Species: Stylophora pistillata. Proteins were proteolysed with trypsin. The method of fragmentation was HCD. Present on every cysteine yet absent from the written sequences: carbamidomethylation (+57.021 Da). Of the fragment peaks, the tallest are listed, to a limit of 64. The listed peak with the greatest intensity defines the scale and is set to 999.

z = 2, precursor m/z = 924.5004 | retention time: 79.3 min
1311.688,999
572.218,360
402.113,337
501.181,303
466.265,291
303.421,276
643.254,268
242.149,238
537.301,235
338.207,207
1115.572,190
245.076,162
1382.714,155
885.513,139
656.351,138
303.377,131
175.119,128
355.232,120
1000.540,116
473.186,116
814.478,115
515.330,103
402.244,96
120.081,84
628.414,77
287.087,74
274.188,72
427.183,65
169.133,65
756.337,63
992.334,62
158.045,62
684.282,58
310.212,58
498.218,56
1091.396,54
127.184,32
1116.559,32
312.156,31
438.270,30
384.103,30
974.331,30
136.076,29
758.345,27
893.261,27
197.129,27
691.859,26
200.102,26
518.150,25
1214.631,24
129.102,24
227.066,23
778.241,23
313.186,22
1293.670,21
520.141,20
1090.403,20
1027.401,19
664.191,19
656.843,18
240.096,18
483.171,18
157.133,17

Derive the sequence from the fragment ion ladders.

For the precursor at m/z 924.5004 in charge state 2+, the neutral mass is 1846.986 Da.

The y series is read from the C-terminus and starts from water plus a proton (19.018):
y1 175.119: +156.101 = R
y2 274.188: +99.069 = V
y3 402.244: +128.056 = Q
y4 515.330: +113.086 = L/I
y5 628.414: +113.084 = L/I
y(n) 814.478: +186.064 = perhaps W, or A + D, or E + G (order unknown)
y(n) 885.513: +71.035 = A
y(n) 1000.540: +115.027 = D
y(n) 1115.572: +115.032 = D
y(n) 1214.631: +99.059 = V
y(n) 1311.688: +97.057 = P
y(n) 1382.714: +71.026 = A
MH+ exceeds the last y ion by 465.28, corresponding to unidentified residues

b ions read from the N-terminal end; the starting point is a proton (1.007):
b(n) 338.207: +337.200 = unidentified residues
b(n) 466.265: +128.058 = Q
b(n) 537.301: +71.036 = A

These singly charged ions give only part of the sequence: [337.200 Da]QAPVDDA[186.064 Da]LLQVR. Each L may be isoleucine.

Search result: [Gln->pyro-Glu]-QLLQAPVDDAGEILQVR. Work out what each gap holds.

The gap of 337.200 is [Gln->pyro-Glu]-QLL, calculated 337.200.
The gap of 186.064 is GE, calculated 186.064.
Peptide mass: 1846.979 Da (calculated).

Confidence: 99%
Fragment ions: 175.119 is y1; 274.188 is y2; 402.244 is y3; 515.330 is y4; 628.414 is y5; 814.478 is y7; 885.513 is y8; 1000.540 is y9; 1115.572 is y10; 1214.631 is y11; 1311.688 is y12; 656.351 is y12^2; 1382.714 is y13; 691.859 is y13^2; 338.207 is b3; 466.265 is b4; 537.301 is b5; 1293.670 is y12-18; 197.129 is a2; 310.212 is a3; 438.270 is a4; 200.102 is internal QA; 242.149 is internal LQ; 312.156 is internal PVD; 313.186 is internal LQA; 355.232 is internal LLQ; 427.183 is internal PVDD; 498.218 is internal PVDDA